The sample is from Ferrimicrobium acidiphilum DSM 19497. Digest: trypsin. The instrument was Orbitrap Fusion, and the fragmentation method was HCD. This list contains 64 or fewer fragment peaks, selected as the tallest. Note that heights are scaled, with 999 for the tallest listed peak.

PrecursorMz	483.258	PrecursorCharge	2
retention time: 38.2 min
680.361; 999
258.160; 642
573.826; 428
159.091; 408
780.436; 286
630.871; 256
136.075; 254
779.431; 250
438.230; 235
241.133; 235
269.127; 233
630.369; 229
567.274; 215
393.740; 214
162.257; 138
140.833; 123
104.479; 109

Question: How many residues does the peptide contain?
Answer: 8 residues in total.

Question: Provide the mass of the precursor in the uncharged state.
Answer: 964.501 Da, i.e. (m/z − 1.00728) × 2.

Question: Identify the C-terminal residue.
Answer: Lysine, i.e. K.

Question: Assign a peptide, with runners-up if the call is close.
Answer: WVLESFGK (confidence 99%)

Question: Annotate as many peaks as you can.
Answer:
ion	m/z
imm W	159.091
a(2)	258.160
y(4)	438.230
y(5)	567.274
y(6)	680.361
y(7)	779.431

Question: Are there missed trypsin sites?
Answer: No missed cleavages.

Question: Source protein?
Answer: Alanine--tRNA ligase (alaS, A0A0D8FXD1), residues 442 to 449.

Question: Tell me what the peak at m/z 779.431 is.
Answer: m/z: 779.431 | Ion: y(7) | Description: the last 7 residues (VLESFGK), charge 1+